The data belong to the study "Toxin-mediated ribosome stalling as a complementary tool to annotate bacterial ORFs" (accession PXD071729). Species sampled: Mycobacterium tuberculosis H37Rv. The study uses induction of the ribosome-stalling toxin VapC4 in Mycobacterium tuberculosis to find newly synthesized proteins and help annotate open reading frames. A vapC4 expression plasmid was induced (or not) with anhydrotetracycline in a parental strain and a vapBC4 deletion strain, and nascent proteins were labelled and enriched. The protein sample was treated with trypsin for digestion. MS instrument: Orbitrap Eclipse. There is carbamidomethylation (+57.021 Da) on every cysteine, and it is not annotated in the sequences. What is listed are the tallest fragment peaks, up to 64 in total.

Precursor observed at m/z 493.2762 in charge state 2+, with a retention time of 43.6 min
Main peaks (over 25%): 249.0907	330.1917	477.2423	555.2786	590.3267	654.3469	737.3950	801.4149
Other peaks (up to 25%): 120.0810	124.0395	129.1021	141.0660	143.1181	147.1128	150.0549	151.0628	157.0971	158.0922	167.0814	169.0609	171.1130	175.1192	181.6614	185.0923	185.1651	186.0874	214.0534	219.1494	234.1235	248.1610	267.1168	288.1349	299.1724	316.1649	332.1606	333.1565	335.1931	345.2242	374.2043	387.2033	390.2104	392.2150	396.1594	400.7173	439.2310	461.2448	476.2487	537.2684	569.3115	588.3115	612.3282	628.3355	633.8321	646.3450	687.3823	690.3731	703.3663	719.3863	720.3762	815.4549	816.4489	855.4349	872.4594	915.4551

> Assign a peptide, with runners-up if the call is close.
IGQVQDIGR (confident)

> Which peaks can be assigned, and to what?
175.1192 y1, 345.2242 y3, 588.3115 y5, 687.3823 y6, 872.4594 y8, 171.1130 b2, 299.1724 b3, 158.0922 y1-NH3, 855.4349 y8-NH3, 143.1181 a2
Further peaks fit a co-eluting peptide: ANFVYGSTK (2+, m/z 493.75): 147.1128 y1, 186.0874 b2, 248.1610 y2, 333.1565 b3, 335.1931 y3, 392.2150 y4, 555.2786 y5, 654.3469 y6, 801.4149 y7, 915.4551 y8